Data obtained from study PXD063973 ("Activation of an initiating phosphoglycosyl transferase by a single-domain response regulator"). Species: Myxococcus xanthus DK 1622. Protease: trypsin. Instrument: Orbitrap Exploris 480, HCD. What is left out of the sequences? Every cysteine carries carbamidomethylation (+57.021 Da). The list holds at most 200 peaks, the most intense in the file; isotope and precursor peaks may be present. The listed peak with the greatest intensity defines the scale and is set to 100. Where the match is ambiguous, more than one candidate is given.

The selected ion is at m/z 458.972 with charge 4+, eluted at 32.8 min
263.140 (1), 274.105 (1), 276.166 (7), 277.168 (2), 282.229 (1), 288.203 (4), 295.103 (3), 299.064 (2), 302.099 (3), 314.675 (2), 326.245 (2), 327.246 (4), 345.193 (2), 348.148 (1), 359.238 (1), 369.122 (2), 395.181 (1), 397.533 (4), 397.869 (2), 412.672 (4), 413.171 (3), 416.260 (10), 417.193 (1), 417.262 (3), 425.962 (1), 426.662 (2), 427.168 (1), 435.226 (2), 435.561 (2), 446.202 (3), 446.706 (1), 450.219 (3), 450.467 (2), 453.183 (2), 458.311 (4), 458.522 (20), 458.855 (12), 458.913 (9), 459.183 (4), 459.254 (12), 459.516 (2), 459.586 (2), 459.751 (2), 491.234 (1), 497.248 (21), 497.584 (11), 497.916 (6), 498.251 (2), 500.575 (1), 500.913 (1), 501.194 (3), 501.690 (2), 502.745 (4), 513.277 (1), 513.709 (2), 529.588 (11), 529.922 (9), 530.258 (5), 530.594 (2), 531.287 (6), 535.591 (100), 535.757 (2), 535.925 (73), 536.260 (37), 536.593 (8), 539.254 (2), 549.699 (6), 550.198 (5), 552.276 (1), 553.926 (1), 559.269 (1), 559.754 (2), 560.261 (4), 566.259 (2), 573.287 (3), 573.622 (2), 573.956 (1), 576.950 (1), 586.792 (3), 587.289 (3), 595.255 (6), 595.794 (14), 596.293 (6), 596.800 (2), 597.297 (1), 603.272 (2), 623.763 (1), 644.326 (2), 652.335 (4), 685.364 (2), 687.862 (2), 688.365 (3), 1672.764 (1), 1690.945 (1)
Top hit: no reliable match
Measured neutral mass: 1831.859 Da